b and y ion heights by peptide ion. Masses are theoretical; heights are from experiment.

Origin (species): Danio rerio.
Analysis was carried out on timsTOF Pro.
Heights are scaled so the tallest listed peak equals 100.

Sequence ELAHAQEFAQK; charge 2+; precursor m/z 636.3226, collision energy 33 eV
243.134|47 = b2,
275.171|38 = y2,
346.208|55 = y3,
451.230|100 = b4,
493.277|39 = y4,
522.267|75 = b5,
622.320|33 = y5,
650.326|49 = b6,
750.378|62 = y6,
779.368|54 = b7,
821.415|63 = y7,
926.437|38 = b8,
958.474|48 = y8,
997.474|47 = b9,
1029.511|47 = y9,
1125.532|10 = b10

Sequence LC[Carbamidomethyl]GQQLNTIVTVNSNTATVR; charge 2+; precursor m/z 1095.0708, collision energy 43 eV
274.122|96 = b2,
274.187|59 = y2,
331.143|71 = b3,
375.235|49 = y3,
446.272|41 = y4,
459.202|92 = b4,
547.320|96 = y5,
587.261|57 = b5,
661.363|100 = y6,
700.345|78 = b6,
748.395|22 = y7,
814.388|47 = b7,
862.438|47 = y8,
915.435|75 = b8,
961.506|78 = y9,
1028.519|39 = b9,
1062.554|84 = y10,
1127.588|18 = b10,
1161.622|20 = y11,
1228.635|67 = b11,
1274.706|43 = y12,
1489.797|29 = y14

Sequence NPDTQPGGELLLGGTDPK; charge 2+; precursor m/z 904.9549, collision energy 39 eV
212.103|83 = b2,
428.178|51 = b4,
517.262|49 = y5,
556.236|69 = b5,
574.283|100 = y6,
687.367|49 = y7,
1009.458|19 = b10,
1253.674|15 = y13,
1381.732|42 = y14

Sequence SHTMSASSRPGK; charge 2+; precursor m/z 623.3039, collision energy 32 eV
225.098|72 = b2,
301.187|54 = y3,
326.146|80 = b3,
457.186|45 = b4,
457.288|15 = y4,
544.218|62 = b5,
544.320|51 = y5,
615.255|29 = b6,
631.352|15 = y6,
702.288|42 = b7,
702.389|38 = y7,
789.320|43 = b8,
789.421|100 = y8,
920.462|14 = y9,
945.421|15 = b9,
1021.510|75 = y10

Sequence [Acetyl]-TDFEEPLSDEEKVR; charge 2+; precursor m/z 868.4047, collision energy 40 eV
259.092|65 = b2,
274.187|29 = y2,
402.282|19 = y3,
406.161|100 = b3,
531.325|23 = y4,
535.203|64 = b4,
660.367|43 = y5,
664.246|10 = b5,
775.394|19 = y6,
862.427|9 = y7,
975.511|31 = y8,
1072.563|55 = y9,
1201.606|30 = y10

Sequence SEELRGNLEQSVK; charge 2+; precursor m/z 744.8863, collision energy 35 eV
246.181|41 = y2,
333.213|100 = y3,
346.124|50 = b3,
459.209|20 = b4,
461.272|92 = y4,
590.314|28 = y5,
615.310|41 = b5,
672.331|31 = b6,
703.398|33 = y6,
786.374|42 = b7,
817.441|34 = y7,
874.463|53 = y8,
899.458|49 = b8,
1028.501|12 = b9,
1156.559|19 = b10,
1243.591|41 = b11

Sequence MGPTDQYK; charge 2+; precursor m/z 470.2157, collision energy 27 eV
310.176|27 = y2,
387.170|58 = b4,
438.235|50 = y3,
502.197|10 = b5,
553.262|83 = y4,
654.309|100 = y5,
751.362|94 = y6,
808.384|84 = y7

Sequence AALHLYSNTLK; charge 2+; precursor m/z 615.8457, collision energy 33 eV
256.166|18 = b3,
260.197|36 = y2,
361.245|54 = y3,
393.224|100 = b4,
475.287|34 = y4,
506.309|67 = b5,
562.320|45 = y5,
669.372|22 = b6,
725.383|29 = y6,
756.404|8 = b7,
838.467|16 = y7,
870.447|19 = b8,
971.495|7 = b9,
975.526|39 = y8,
1084.579|25 = b10,
1088.610|7 = y9

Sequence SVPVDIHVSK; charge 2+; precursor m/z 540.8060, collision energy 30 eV
234.145|21 = y2,
333.213|36 = y3,
470.272|85 = y4,
583.356|58 = y5,
698.383|100 = y6,
748.399|31 = b7,
797.452|61 = y7,
894.504|58 = y8

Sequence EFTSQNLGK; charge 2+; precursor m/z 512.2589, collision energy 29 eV
204.134|14 = y2,
277.118|23 = b2,
317.218|28 = y3,
378.166|5 = b3,
431.261|24 = y4,
559.320|33 = y5,
593.257|7 = b5,
646.352|71 = y6,
747.400|100 = y7,
820.384|3 = b7,
894.468|19 = y8